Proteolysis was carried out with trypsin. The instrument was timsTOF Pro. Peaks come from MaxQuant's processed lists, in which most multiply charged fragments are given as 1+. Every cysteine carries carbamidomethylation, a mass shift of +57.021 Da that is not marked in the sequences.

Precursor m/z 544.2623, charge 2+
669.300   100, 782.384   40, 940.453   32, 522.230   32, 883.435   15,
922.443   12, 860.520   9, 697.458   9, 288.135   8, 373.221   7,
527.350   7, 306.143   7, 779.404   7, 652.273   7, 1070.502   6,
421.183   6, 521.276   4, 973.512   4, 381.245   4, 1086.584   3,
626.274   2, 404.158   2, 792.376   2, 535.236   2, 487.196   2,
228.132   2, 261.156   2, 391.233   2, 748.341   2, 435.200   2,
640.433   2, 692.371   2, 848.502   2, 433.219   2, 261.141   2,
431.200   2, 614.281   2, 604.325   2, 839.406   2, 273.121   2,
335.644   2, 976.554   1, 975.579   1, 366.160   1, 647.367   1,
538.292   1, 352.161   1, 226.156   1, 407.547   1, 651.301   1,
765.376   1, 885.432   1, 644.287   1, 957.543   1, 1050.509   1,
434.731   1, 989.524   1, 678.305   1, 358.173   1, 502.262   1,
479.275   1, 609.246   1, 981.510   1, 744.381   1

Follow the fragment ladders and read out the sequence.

For the precursor at m/z 544.2623 in charge state 2+, the neutral mass is 1086.510 Da.

y ions, from the C-terminus, starting at water plus a proton (19.018):
y? 421.183: +402.165 = residues left unassigned
y? 522.230: +101.047 = T
y? 669.300: +147.070 = F
y? 782.384: +113.084 = L/I
y? 883.435: +101.051 = T
y? 940.453: +57.018 = G
MH+ exceeds the last y ion by 147.06, corresponding to F

That gives FGTLFT<gap 402.165>; these steps do not settle the rest. Any L could be I.

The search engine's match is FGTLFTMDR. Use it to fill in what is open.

- MDR: calculated 402.169, observed 402.165
Peptide mass: 1086.517 Da (calculated).

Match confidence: almost certain, 99%
Fragment ions: y(5) 669.300; y(6) 782.384; y(8) 940.453; y(4) 522.230; y(7) 883.435; y(8)-18 922.443; b(3)-18 288.135; b(3) 306.143; y(5)-17 652.273; y(3) 421.183; y(3)-17 404.158; y(7)-18^2+ 433.219; y(2)-17 273.121